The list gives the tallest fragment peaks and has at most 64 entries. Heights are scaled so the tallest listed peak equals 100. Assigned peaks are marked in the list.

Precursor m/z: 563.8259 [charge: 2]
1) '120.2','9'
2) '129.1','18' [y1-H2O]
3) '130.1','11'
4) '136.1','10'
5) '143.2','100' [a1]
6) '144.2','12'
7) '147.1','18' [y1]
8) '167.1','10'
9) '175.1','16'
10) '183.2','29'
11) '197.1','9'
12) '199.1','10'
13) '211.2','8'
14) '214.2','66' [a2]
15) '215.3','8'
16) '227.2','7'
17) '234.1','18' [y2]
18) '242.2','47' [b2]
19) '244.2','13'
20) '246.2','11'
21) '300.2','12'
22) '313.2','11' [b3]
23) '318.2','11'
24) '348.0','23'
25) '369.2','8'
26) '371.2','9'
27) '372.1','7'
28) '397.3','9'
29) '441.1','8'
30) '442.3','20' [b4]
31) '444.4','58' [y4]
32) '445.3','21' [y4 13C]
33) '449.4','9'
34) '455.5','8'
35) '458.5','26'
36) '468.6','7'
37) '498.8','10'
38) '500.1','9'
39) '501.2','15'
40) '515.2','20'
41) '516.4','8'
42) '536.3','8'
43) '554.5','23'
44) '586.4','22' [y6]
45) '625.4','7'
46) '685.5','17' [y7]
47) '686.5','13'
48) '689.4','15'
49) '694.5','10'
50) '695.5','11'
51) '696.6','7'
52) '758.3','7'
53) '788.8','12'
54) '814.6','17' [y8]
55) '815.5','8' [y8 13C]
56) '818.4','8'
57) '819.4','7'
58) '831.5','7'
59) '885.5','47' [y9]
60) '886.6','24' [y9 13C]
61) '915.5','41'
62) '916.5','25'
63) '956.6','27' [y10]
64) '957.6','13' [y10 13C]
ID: (+57.02)-LAAEVAAPLSK
Estimated confidence: 80%

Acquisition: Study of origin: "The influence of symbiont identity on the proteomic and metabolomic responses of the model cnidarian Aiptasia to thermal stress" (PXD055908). Biological source: Exaiptasia diaphana. Sample conditions: material: host tissue fraction (symbionts removed). The protease here was trypsin. The mass spectrometer used was Orbitrap Fusion Lumos, with HCD as the fragmentation method. Fragment masses are of low resolution, good to about 0.5 m/z.